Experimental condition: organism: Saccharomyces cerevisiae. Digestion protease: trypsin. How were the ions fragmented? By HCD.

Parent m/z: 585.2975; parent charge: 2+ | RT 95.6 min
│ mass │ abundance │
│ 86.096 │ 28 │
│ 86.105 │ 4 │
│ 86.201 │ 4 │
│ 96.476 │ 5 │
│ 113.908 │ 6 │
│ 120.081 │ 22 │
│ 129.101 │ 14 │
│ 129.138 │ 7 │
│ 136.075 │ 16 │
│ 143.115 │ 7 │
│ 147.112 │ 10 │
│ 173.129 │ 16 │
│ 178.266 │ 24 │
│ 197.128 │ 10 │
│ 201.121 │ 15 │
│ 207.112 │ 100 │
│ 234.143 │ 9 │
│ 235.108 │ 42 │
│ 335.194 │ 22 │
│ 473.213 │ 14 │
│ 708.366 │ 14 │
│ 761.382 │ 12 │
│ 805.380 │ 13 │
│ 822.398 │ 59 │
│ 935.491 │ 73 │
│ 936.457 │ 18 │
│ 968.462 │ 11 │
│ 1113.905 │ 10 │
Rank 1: SFLNEMLTSK
Assignment confidence: almost certain, 99%
Molecular formula: C51H84N12O17S
Error: +0.5 ppm
Bonds covered: 6 of 9
Neutral mass: 1168.580 Da
Stretches of unproven order: S1-F2, E5-L7
Ion assignments: imm. L/I at 86.096, imm. F at 120.081, y1-H2O at 129.101, y1 at 147.112, a2 at 207.112, y2 at 234.143, b2 at 235.108, y3 at 335.194, y6 at 708.366, y7-NH3 at 805.380, y7 at 822.398, y8 at 935.491, b8 at 936.457